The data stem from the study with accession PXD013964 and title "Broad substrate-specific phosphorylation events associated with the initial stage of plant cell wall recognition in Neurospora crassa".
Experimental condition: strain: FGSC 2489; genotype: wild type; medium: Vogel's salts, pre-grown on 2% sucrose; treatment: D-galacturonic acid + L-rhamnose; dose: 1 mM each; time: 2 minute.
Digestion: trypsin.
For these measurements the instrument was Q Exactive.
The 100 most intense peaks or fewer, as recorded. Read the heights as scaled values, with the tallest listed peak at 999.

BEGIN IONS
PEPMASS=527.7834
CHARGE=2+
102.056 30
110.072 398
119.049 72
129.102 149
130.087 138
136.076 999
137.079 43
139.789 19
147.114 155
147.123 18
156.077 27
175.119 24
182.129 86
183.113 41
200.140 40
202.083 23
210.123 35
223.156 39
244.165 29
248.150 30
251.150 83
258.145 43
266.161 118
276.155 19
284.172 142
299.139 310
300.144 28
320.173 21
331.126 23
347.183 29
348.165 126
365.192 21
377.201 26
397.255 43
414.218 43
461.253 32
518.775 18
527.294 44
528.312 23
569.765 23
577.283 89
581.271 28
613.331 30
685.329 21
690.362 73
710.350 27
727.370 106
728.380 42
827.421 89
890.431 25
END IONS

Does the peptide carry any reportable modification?
Negative.

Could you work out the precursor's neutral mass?
Subtract 1.00728 from the m/z and multiply the result by 2: 1053.552 Da.

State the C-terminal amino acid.
Lysine, i.e. K.

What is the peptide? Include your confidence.
QVHIAETEK (prob. 0.90)

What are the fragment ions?
110.072 (imm. H), 147.114 (y1), 129.102 (y1-H2O), 130.087 (y1-NH3), 348.165 (b3-NH3), 577.283 (y5), 827.421 (y7), 690.362 (y6), 414.218 (y7²⁺), 258.145 (y2-H2O), 200.140 (a2), 210.123 (b2-H2O), 461.253 (b4-NH3), 102.056 (imm. E), 347.183 (b3-H2O), 377.201 (y3), 890.431 (b8-H2O), 365.192 (b3), 276.155 (y2), 518.775 (precursor-H2O²⁺)

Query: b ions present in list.
b3.

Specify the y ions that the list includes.
y1, y2, y3, y5, y6 and y7.

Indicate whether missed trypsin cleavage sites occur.
No.